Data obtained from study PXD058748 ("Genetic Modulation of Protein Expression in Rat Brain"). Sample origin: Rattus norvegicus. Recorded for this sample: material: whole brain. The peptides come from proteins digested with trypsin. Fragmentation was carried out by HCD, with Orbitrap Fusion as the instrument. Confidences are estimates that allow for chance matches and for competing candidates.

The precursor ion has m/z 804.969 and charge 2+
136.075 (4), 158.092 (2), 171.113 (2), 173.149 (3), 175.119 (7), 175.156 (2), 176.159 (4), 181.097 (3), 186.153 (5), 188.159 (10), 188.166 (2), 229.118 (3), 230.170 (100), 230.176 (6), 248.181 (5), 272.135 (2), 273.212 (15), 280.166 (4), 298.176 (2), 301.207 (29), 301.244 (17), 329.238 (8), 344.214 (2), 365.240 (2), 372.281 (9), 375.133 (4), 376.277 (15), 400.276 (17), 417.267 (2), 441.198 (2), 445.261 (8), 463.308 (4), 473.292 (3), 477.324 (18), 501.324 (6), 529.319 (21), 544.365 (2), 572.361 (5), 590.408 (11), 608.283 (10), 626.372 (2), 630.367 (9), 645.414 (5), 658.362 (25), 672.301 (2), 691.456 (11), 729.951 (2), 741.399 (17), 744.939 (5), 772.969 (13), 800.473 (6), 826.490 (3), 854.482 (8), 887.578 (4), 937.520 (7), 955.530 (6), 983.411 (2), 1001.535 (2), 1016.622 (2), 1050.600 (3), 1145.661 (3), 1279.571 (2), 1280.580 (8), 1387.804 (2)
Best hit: (+229.16)-AVEEM(+15.99)ITITK(+229.16), probability 0.99
Mods: a TMT 6/10/11-plex tag on the N-terminus, oxidation on M5 and a TMT 6/10/11-plex tag on K10
Elemental formula: C65[13C]8H127N13[15N]2O22S
Intensity explained: 65%
Backbone bonds with an ion: 8 of 9
Measured neutral mass: 1607.923 Da
Identified fragments: {"y1": 376.277, "y2": 477.324, "y3": 590.408, "y4": 691.456, "b1": 301.207, "b2": 400.276, "b3": 529.319, "b4": 658.362, "y6-CH4SO": 887.578, "y7-CH4SO": 1016.622, "y8-CH4SO": 1145.661, "b5-CH4SO": 741.399, "b6-CH4SO": 854.482, "b7-CH4SO": 955.530, "a1": 273.212, "a2": 372.281, "a3": 501.324, "a4": 630.367, "precursor-CH4SO(2+)": 772.969, "intact tag": 230.170}